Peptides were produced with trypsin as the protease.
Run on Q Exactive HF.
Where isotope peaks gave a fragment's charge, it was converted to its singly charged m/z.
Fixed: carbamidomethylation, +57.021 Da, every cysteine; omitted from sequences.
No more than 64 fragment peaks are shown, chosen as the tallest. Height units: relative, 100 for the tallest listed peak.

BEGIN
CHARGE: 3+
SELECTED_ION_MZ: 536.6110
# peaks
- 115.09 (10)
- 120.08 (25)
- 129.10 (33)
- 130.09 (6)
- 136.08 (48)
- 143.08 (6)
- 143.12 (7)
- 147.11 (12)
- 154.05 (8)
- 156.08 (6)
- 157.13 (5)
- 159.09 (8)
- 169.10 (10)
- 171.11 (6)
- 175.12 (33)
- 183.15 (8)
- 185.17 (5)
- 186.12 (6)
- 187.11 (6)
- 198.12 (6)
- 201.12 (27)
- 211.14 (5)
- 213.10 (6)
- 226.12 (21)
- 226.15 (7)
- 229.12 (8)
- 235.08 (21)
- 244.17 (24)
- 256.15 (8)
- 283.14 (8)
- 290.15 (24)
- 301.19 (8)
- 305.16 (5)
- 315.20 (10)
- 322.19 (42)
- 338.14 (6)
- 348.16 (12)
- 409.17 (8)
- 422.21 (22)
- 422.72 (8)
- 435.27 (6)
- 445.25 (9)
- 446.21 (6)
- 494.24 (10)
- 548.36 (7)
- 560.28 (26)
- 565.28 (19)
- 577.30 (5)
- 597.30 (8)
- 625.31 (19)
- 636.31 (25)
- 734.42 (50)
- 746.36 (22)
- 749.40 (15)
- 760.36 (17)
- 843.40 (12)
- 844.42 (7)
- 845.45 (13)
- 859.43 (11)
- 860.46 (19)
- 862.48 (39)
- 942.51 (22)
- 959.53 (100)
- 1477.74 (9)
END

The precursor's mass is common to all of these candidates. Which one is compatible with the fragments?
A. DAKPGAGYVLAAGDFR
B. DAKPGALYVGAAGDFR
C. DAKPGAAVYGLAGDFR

Candidate A. Matched ions (b and y): 10 for A, 6 for B and 5 for C.

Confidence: firm
Peak identities: 175.12 (y1); 322.19 (y2); 494.24 (y4); 565.28 (y5); 283.14 (y5 2+); 636.31 (y6); 749.40 (y7); 597.30 (b7); 760.36 (b8); 859.43 (b9); 305.16 (y2-NH3); 226.12 (b5-H2O 2+); 290.15 (b7-H2O 2+); 446.21 (PGAGY internal); 120.08 (imm F); 136.08 (imm Y)